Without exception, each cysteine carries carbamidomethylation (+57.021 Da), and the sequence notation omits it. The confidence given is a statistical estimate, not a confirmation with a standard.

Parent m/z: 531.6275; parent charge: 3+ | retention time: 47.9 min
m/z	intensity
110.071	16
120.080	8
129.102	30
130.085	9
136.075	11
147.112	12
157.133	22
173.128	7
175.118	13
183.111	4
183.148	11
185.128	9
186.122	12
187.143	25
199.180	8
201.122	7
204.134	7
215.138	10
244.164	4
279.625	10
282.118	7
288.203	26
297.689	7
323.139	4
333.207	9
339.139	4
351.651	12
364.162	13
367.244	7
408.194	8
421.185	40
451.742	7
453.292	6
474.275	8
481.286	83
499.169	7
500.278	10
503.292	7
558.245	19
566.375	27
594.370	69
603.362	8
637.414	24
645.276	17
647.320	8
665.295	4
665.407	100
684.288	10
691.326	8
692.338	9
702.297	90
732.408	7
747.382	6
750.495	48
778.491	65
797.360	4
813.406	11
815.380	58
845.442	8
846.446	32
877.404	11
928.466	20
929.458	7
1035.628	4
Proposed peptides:
  RPLNIAIIGSHGCGK: 99%
Modified residues: only the fixed ones
Chemical formula: C68H117N23O19S
Theoretical neutral mass: 1591.8617 Da
Precursor error: -0.6 ppm
Intensity explained: 76%
Bonds covered: 12 of 14
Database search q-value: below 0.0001
Measured neutral mass: 1591.861 Da
Residues the ladder does not order: R1-L3
Annotation:
mz,ion
110.071,imm. H
129.102,y1-H2O
130.085,y1-NH3
147.112,y1
157.133,internal-IA-CO
175.118,b3-H2O 2+
185.128,internal-IA
186.122,y2-H2O
204.134,y2
279.625,y5 2+
282.118,internal-GSH
297.689,b5 2+
323.139,y6 2+
333.207,b6 2+
339.139,internal-GSHG
351.651,y7 2+
364.162,y3
367.244,b3
408.194,y8 2+
421.185,y4
453.292,a4
481.286,b4
558.245,y5
566.375,a5
594.370,b5
637.414,a6
645.276,y6
665.407,b6
684.288,y7-H2O
702.297,y7
750.495,a7
778.491,b7
815.380,y8
928.466,y9
1035.628,b10

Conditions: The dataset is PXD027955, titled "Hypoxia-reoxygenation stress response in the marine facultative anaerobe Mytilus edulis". The sample is from Mytilus edulis. Sample details: material: digestive gland mitochondria; extract: phosphoprotein enrichment; treatment: hypoxia-reoxygenation (10 min anoxia, 15 min reoxygenation). The peptides result from digestion with trypsin. The peptides were measured on Q Exactive.